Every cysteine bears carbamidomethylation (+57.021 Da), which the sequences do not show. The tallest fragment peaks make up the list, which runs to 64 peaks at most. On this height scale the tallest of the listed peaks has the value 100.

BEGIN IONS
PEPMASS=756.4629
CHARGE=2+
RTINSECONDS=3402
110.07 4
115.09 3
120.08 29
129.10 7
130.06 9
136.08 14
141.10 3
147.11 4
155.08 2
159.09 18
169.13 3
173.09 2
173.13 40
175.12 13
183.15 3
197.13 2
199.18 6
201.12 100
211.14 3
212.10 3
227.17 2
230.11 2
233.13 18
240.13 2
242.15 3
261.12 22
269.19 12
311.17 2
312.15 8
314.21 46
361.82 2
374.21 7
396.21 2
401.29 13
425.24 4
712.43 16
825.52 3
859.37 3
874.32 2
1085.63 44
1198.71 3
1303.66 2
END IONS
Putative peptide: SLIIPYLPVDLLR 99%
Modified residues: none | Elemental formula: C73H122N16O18 | Monoisotopic mass: 1510.9123 Da | Precursor mass error: -0.7 ppm | Intensity explained: 76% | Precursor neutral mass: 1510.911 Da | Order not fixed by the main ion series: S1-L2, P5-Y6, P8-D10
Annotation: 201.12 -> b2, 314.21 -> b3, 1085.63 -> y9, 173.13 -> a2, 261.12 -> int. PY, 233.13 -> int. PY-CO, 712.43 -> y6, 136.08 -> Imm-Y, 175.12 -> y1, 401.29 -> y3, 312.15 -> int. PVD, 374.21 -> int. IPY, 199.18 -> int. LI-CO, 425.24 -> int. LPVD, 211.14 -> int. IP, 169.13 -> int. PV-CO, 825.52 -> y7, 1198.71 -> y10, 183.15 -> int. IP-CO, 227.17 -> int. LI, 197.13 -> int. PV

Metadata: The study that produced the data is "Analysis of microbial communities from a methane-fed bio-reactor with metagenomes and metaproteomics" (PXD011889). Conditions of this sample: organism: bioreactor microbial community (Methylocystis, Pseudoxanthomonas, Meiothermus); treatment: methane with selenate as electron acceptor. The protein sample was treated with trypsin for digestion. Spectra were recorded on Q Exactive Plus using HCD fragmentation.